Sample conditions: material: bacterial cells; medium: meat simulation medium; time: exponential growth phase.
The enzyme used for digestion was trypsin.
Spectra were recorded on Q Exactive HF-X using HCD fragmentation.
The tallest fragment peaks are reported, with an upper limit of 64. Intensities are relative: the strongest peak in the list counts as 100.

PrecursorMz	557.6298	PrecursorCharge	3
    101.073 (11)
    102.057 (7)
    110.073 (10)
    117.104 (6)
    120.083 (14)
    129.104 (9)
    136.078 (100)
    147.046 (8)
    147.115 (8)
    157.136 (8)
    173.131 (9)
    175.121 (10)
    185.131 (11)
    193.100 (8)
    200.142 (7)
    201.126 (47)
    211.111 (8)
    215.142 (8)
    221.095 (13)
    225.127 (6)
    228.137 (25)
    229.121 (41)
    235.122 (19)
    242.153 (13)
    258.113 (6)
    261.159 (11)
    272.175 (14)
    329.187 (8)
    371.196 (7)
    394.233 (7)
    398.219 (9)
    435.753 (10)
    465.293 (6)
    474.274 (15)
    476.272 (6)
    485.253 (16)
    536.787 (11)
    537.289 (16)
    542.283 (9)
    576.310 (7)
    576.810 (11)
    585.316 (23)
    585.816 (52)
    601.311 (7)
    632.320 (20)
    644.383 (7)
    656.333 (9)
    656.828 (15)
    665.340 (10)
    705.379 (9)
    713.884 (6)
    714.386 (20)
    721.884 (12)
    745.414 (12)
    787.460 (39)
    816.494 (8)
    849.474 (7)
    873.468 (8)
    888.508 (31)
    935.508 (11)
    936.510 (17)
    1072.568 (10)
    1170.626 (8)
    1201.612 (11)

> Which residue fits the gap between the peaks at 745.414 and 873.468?
Here the gap is 128.054, a match for glutamine (Q) with its residue mass of 128.059.

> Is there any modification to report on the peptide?
Negative.

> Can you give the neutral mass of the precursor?
Evaluating 3 × (m/z − 1.00728) gives 1669.868 Da.

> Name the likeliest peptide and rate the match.
VEIQEAQQLFSHNK - near certain

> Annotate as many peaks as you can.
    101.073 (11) [Imm-Q]
    102.057 (7) [Imm-E]
    110.073 (10) [Imm-H]
    117.104 (6) [n/a]
    120.083 (14) [Imm-F]
    129.104 (9) [y1-H2O]
    136.078 (100) [n/a]
    147.046 (8) [n/a]
    147.115 (8) [y1]
    157.136 (8) [n/a]
    173.131 (9) [n/a]
    175.121 (10) [n/a]
    185.131 (11) [n/a]
    193.100 (8) [n/a]
    200.142 (7) [n/a]
    201.126 (47) [a2]
    211.111 (8) [b2-H2O]
    215.142 (8) [n/a]
    221.095 (13) [n/a]
    225.127 (6) [n/a]
    228.137 (25) [n/a]
    229.121 (41) [b2]
    235.122 (19) [n/a]
    242.153 (13) [n/a]
    258.113 (6) [n/a]
    261.159 (11) [y2]
    272.175 (14) [n/a]
    329.187 (8) [n/a]
    371.196 (7) [int(EIQ)]
    394.233 (7) [n/a]
    398.219 (9) [y3]
    435.753 (10) [n/a]
    465.293 (6) [n/a]
    474.274 (15) [n/a]
    476.272 (6) [n/a]
    485.253 (16) [y4]
    536.787 (11) [y9++]
    537.289 (16) [n/a]
    542.283 (9) [n/a]
    576.310 (7) [n/a]
    576.810 (11) [n/a]
    585.316 (23) [n/a]
    585.816 (52) [n/a]
    601.311 (7) [y10++]
    632.320 (20) [y5]
    644.383 (7) [n/a]
    656.333 (9) [y11-H2O++]
    656.828 (15) [y11-NH3++]
    665.340 (10) [y11++]
    705.379 (9) [n/a]
    713.884 (6) [n/a]
    714.386 (20) [n/a]
    721.884 (12) [y12++]
    745.414 (12) [y6]
    787.460 (39) [n/a]
    816.494 (8) [n/a]
    849.474 (7) [n/a]
    873.468 (8) [y7]
    888.508 (31) [n/a]
    935.508 (11) [n/a]
    936.510 (17) [n/a]
    1072.568 (10) [y9]
    1170.626 (8) [n/a]
    1201.612 (11) [y10]
Likely also present: VQTPTLAMVR/2 at m/z 558.32, with y1 175.121, b2 228.137, b3 329.187, y4 476.272, y7 787.460, y8 888.508